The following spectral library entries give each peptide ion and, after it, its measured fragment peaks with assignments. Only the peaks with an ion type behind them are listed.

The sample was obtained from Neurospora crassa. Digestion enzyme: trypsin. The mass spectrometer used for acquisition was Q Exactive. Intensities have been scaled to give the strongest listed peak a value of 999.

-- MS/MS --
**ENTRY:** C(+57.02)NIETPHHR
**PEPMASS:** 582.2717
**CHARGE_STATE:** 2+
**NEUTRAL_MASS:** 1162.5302
m/z (Th)	Relative intensity	ion
110.072	593	immonium H
133.043	421	a1
158.093	92	y1-NH3
175.119	612	y1
235.118	110	int(PH)
258.053	278	b2-NH3
275.081	999	b2
312.178	289	y2
360.171	120	a3
371.135	104	b3-NH3
388.162	191	b3
449.236	105	y3
529.262	156	y4-NH3
546.289	972	y4
647.338	601	y5
758.369	188	y6-H2O
776.379	736	y6
889.464	313	y7
Posterior probability: 99%

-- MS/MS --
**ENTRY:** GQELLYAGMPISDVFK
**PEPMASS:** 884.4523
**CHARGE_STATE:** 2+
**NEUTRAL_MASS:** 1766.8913
m/z (Th)	Relative intensity	ion
101.071	146	immonium Q
120.081	646	immonium F
129.102	311	y1-H2O
136.076	392	immonium Y
147.113	189	y1
169.061	336	b2-NH3
183.149	328	int(PI-CO)
186.087	999	b2
199.180	161	int(LL-CO)
211.144	218	int(PI)
215.138	187	int(EL-CO)
227.175	175	int(LL)
243.133	260	int(EL)
294.182	260	y2
298.103	220	b3-NH3
315.130	739	b3
393.249	176	y3
411.187	181	b4-NH3
413.202	527	int(PISD)
428.213	271	b4
484.280	137	int(QELL)
508.277	148	y4
512.272	179	int(PISDV)
595.309	356	y5
659.339	144	int(PISDVF)
805.445	721	y7
993.506	341	y9
1064.543	297	y10
1227.607	262	y11
Posterior probability: 99%

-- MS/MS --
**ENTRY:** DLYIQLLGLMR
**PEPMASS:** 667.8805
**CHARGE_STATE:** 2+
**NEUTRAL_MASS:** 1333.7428
m/z (Th)	Relative intensity	ion
101.071	64	immonium Q
136.076	999	immonium Y
143.118	45	int(LG-CO)
171.112	44	int(LG)
175.119	222	y1
201.123	497	a2
229.118	388	b2
242.150	107	int(IQ)
245.130	40	int(LM)
249.160	169	int(LY-CO)
277.154	60	int(LY)
284.196	47	int(LLG)
289.133	63	y2-NH3
306.159	52	y2
355.234	48	int(IQL)
392.181	187	b3
405.213	42	int(YIQ)
476.265	296	y4
589.349	230	y5
702.433	286	y6
813.470	111	y7-NH3
830.491	468	y7
943.574	294	y8
1106.637	109	y9
Posterior probability: 99%